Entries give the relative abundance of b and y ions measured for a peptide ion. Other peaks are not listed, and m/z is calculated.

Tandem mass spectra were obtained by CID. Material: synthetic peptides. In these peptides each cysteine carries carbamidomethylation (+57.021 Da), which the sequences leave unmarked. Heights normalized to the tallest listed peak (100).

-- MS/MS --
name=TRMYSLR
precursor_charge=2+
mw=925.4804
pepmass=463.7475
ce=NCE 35
  m/z (Th) norm. int. assignment
================================
   175.119         43         y1
   258.156         15         b2
   269.653          1       y4++
   288.203          5         y2
   320.150          2       b5++
   335.173          2       y5++
   375.235         18         y3
   376.692          5       b6++
   389.197          7         b3
   413.224         16       y6++
   538.298         41         y4
   552.260         14         b4
   639.292         28         b5
   669.339        100         y5
   752.376         69         b6
   825.440          1         y6

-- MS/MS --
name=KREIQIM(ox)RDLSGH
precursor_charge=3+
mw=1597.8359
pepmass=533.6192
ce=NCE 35
  m/z (Th) norm. int. assignment
================================
   156.077          8         y1
   207.111          1       y4++
   213.098          4         y2
   264.169          1       b4++
   264.624          1       y5++
   285.203          2         b2
   300.130          3         y3
   328.198          1       b5++
   342.675          1       y6++
   384.740          2       b6++
   413.214          8         y4
   414.246          4         b3
   416.193          2       y7++
   458.258          2       b7++
   472.735          4       y8++
   527.330          1         b4
   528.241          1         y5
   536.308          1       b8++
   593.822         25       b9++
   650.364          4      b10++
   655.389          3         b5
   657.827          4      y11++
   693.880          5      b11++
   722.390        100      b12++
   735.878         11      y12++
   768.473          2         b6
   831.378          2         y7
   915.508          1         b7
   944.462          1         y8
  1071.609          1         b8
  1072.520          1         y9
  1185.604          1        y10
  1314.647          1        y11

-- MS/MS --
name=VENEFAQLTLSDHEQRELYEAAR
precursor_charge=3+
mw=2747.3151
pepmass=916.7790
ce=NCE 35
  m/z (Th) norm. int. assignment
================================
   317.193          3         y3
   343.161          3         b3
   426.217          3       y7++
   446.236          3         y4
   472.204          4         b4
   504.267          2       y8++
   568.296          9       y9++
   609.299          5         y5
   619.272          6         b5
   690.309          7         b6
   701.347         50      y11++
   722.383          5         y6
   742.854          5      b13++
   758.861         10      y12++
   802.377         53      y13++
   807.376          3      b14++
   818.368         12         b7
   851.426         11         y7
   858.919         18      y14++
   871.405          9      b15++
   909.442         35      y15++
   931.452          3         b8
   949.456          1      b16++
   965.984         22      y16++
  1007.527          2         y8
  1013.977          3      b17++
  1030.014         49      y17++
  1032.500         10         b9
  1065.532        100      y18++
  1070.519          5      b18++
  1135.585          5         y9
  1139.067         20      y19++
  1145.584          6        b10
  1152.051          1      b19++
  1203.588         23      y20++
  1216.572          9      b20++
  1232.616          3        b11
  1252.090         11      b21++
  1260.609         58      y21++
  1264.628          2        y10
  1287.609          9      b22++
  1325.131          2      y22++
  1347.643          1        b12
  1401.687          3        y11
  1484.702          1        b13
  1603.746          1        y13
  1613.744          1        b14
  1716.830          1        y14
  1741.803          1        b15

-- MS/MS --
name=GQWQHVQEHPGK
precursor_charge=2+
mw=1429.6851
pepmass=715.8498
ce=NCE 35
  m/z (Th) norm. int. assignment
================================
   204.134          2         y2
   301.187         57         y3
   372.167          8         b3
   432.709          1       b7++
   438.246         14         y4
   466.241          6       y8++
   497.230          1       b8++
   500.225          4         b4
   530.270          1       y9++
   565.760          5       b9++
   567.289          8         y5
   614.286         13      b10++
   623.310         53      y10++
   637.284         21         b5
   642.797         11      b11++
   687.339          4      y11++
   695.347         30         y6
   736.353         35         b6
   794.416         25         y7
   864.411         13         b7
   931.474         45         y8
   993.454         30         b8
  1059.533          7         y9
  1130.513        100         b9
  1227.565          2        b10
  1245.612          5        y10
  1284.587          2        b11

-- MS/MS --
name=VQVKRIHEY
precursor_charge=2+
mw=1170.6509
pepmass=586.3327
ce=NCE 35
  m/z (Th) norm. int. assignment
================================
   182.081          1         y1
   228.134         25         b2
   228.152         25       b4++
   281.137          1       y4++
   306.203          1       b5++
   311.124          3         y2
   327.203          6         b3
   359.188          1       y5++
   362.745          1       b6++
   423.235          5       y6++
   431.275         67       b7++
   448.183         14         y3
   455.298          3         b4
   472.769         30       y7++
   495.796        100       b8++
   536.799         13       y8++
   561.267          6         y4
   611.399         12         b5
   717.368         20         y5
   724.483         18         b6
   845.463         28         y6
   861.542         32         b7
   944.531         44         y7
   990.584          1         b8
  1072.590          1         y8

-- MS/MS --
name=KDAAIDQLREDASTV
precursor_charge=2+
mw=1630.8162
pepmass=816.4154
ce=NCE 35
  m/z (Th) norm. int. assignment
================================
   244.129          6         b2
   306.166          1         y3
   315.166          6         b3
   377.203          1         y4
   386.203          5         b4
   389.190          1       y7++
   428.232          2       b8++
   445.733          1       y8++
   492.230          1         y5
   499.287         15         b5
   506.283          2       b9++
   567.275          4      y10++
   570.804          5      b10++
   614.314         52         b6
   621.273          3         y6
   628.318         66      b11++
   659.336          3      y12++
   663.836         35      b12++
   694.854          2      y13++
   707.352         38      b13++
   742.373          7         b7
   752.368         23      y14++
   757.876        100      b14++
   777.374         27         y7
   855.457          8         b8
   890.458         21         y8
  1011.558         12         b9
  1018.516         68         y9
  1133.543         57        y10
  1140.601          8        b10
  1246.627         20        y11
  1255.628         14        b11
  1317.664         10        y12
  1326.665          7        b12
  1388.702         25        y13
  1413.697          3        b13
  1503.729         17        y14
  1514.745          1        b14

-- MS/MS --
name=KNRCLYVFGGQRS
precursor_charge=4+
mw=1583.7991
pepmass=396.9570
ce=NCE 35
  m/z (Th) norm. int. assignment
================================
   122.076          1       b2++
   187.097          1      b4+++
   195.608          1       y3++
   200.127          1       b3++
   224.119          5       y4++
   243.145          1         b2
   252.630         13       y5++
   262.151          2         y2
   279.146          1      b6+++
   280.142          1       b4++
   312.169          1      b7+++
   326.164          6       y6++
   336.684          1       b5++
   361.192          3      b8+++
   375.698          1       y7++
   380.199         16      b9+++
   390.210          5         y3
   399.206          1     b10+++
   399.246          1         b3
   447.231          9         y4
   448.228          2     y11+++
   457.230          1       y8++
   467.750        100       b7++
   504.252         31         y5
   513.772          1       y9++
   541.284         21       b8++
   559.277          1         b4
   569.795         16       b9++
   598.306          2      b10++
   651.321          1         y6
   662.335          1      b11++
   672.361          1         b5
   728.859          1      y12++
   740.385          1      b12++
   750.389          1         y7
   835.424          1         b6
   934.493          1         b7

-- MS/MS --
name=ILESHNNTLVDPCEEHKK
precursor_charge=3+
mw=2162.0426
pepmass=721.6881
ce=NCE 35
  m/z (Th) norm. int. assignment
================================
   227.175          2         b2
   271.158          1       y4++
   275.208          2         y2
   335.680          1       y5++
   356.218          2         b3
   412.267          4         y3
   415.695          2       y6++
   443.250          1         b4
   455.225         19       b8++
   464.221        100       y7++
   511.767          4       b9++
   521.735         12       y8++
   541.309          4         y4
   561.301          2      b10++
   571.269          6       y9++
   580.309          3         b5
   618.815          4      b11++
   627.811          2      y10++
   667.341          2      b12++
   670.352          6         y5
   678.335          5      y11++
   694.352          3         b6
   735.356          1      y12++
   747.356          1      b13++
   792.378         10      y13++
   808.395          2         b7
   811.878          2      b14++
   830.383          6         y6
   860.907         13      y14++
   876.399          1      b15++
   904.423         23      y15++
   909.442         12         b8
   927.435         36         y7
   944.928          4      b16++
   968.945         42      y16++
  1008.976          7      b17++
  1022.527          9         b9
  1025.487          7      y17++
  1042.462         19         y8
  1121.595         10        b10
  1141.531          9         y9
  1236.622         37        b11
  1254.615          2        y10
  1333.675          1        b12
  1355.662          1        y11
  1469.705          1        y12
  1493.705          1        b13
  1583.748          1        y13
  1622.748          1        b14
  1751.791          1        b15

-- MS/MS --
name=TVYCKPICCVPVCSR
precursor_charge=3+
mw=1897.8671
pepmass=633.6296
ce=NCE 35
  m/z (Th) norm. int. assignment
================================
   201.123          8         b2
   211.594          1       y3++
   261.129          2       y4++
   262.151          7         y2
   309.655          6       y5++
   359.189          3       y6++
   364.187          3         b3
   375.186          1       b6++
   422.182          2         y3
   439.205          3       y7++
   511.744          9       b8++
   519.220         12       y8++
   521.250          6         y4
   524.217          5         b4
   575.762          4       y9++
   591.759         11       b9++
   618.303         49         y5
   624.288        100      y10++
   641.293          1      b10++
   652.312          2         b5
   688.336          6      y11++
   717.371          5         y6
   739.354          4      b12++
   749.365          4         b6
   768.351         10      y12++
   819.369          3      b13++
   849.883         84      y13++
   862.449          3         b7
   862.885          3      b14++
   877.402          3         y7
   899.417          1      y14++
  1022.480          2         b8
  1037.432          3         y8
  1182.510          1         b9
  1247.569          1        y10
  1281.579          2        b10
  1375.664          1        y11

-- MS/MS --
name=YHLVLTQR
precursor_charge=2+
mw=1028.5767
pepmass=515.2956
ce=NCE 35
  m/z (Th) norm. int. assignment
================================
   175.119          3         y1
   257.145          1       b4++
   259.158          1       y4++
   301.130         70         b2
   303.178          3         y2
   365.235          1       y6++
   404.225         12         y3
   414.214         48         b3
   428.240          2       b7++
   433.764         27       y7++
   616.378         48         y5
   626.366         10         b5
   727.414          1         b6
   729.462        100         y6
   855.472          2         b7
   866.521          1         y7

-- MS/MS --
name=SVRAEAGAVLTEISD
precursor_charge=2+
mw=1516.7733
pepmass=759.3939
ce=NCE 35
  m/z (Th) norm. int. assignment
================================
   221.077          4         y2
   334.161         11         y3
   336.177          1       b7++
   343.209          7         b3
   371.696          1       b8++
   414.246          3         b4
   421.230          2       b9++
   463.203         12         y4
   477.772          9      b10++
   528.296         10      b11++
   543.289         19         b5
   564.251         27         y5
   592.817         50      b12++
   614.326         18         b6
   649.359        100      b13++
   666.344          9      y13++
   671.347          6         b7
   677.335         55         y6
   692.875         88      b14++
   742.384         35         b8
   776.404         14         y7
   841.453         94         b9
   847.441          3         y8
   904.462          7         y9
   954.537         79        b10
   975.499         10        y10
  1055.584         39        b11
  1104.542          2        y11
  1175.579          7        y12
  1184.627         55        b12
  1297.711         16        b13
  1331.680          2        y13
  1430.749          1        y14

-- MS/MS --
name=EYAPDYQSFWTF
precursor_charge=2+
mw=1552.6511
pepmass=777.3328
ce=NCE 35
  m/z (Th) norm. int. assignment
================================
   267.134         26         y2
   293.113          7         b2
   364.150         28         b3
   453.213         33         y3
   461.203          1         b4
   576.230          7         b5
   600.282         10         y4
   687.314         71         y5
   739.293         63         b6
   815.372         54         y6
   867.352        100         b7
   954.384         14         b8
   978.436          9         y7
  1093.463          1         y8
  1101.452         54         b9
  1190.515         74         y9
  1261.552          1        y10
  1287.532         59        b10
  1388.579         13        b11
  1424.616          3        y11

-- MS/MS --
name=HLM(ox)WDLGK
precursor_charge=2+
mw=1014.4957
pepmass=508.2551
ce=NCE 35
  m/z (Th) norm. int. assignment
================================
   147.113          2         y1
   204.134         14         y2
   216.626          1       y4++
   251.150         42         b2
   317.218        100         y3
   350.150          1       b5++
   383.184          1       y6++
   398.186          3         b3
   406.692          1       b6++
   432.245          3         y4
   435.202          3       b7++
   439.726          4       y7++
   584.265          3         b4
   618.325         14         y5
   699.292         99         b5
   765.360         55         y6
   812.376         17         b6
   869.397         15         b7
   878.444         22         y7